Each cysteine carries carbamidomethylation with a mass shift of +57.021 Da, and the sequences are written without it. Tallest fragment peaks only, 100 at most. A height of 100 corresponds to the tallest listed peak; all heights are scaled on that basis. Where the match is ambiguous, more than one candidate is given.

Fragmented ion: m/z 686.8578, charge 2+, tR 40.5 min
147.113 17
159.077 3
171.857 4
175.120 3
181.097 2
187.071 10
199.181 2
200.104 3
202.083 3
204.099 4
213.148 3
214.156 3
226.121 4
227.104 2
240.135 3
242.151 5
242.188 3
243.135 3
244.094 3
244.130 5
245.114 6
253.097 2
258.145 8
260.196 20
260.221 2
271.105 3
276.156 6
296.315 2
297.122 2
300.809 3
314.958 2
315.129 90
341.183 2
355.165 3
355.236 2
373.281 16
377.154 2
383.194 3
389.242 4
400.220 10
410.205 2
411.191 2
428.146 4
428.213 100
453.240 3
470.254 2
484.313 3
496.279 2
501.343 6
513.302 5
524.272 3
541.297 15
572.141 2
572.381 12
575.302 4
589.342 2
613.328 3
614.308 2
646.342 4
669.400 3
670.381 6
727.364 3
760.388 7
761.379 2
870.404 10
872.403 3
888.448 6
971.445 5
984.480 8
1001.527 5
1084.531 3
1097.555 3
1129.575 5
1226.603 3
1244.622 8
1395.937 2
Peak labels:
428.213 → b8 2+
147.113 → y1
1244.622 → y11
258.145 → y2-H2O
984.480 → b9
760.388 → y7
276.156 → y2
888.448 → y8
1129.575 → y10
1001.527 → y9
244.130 → b2
226.121 → b2-H2O
389.242 → y3
646.342 → y6
575.302 → y5
1226.603 → b11
727.364 → b6
355.165 → b3-NH3
613.328 → b5
1097.555 → b10
227.104 → b2-NH3
614.308 → y11-NH3 2+
Top hit: KDQLQNAGELEK
How sure: 0.99
PTMs: none; Monoisotopic mass: 1371.6994 Da; Precursor mass error: +1.2 ppm; Matched intensity: 40%; Cleavages seen: 11 of 11; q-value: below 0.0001

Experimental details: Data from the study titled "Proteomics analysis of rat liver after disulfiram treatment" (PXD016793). Taxon: Rattus norvegicus. Conditions of this sample: strain: Sprague-Dawley; material: liver; treatment: disulfiram; dose: 100 mg/kg body weight; medium: standard diet; time: 12 weeks. The enzyme used for digestion was trypsin. Instrument and fragmentation method: Q Exactive, HCD.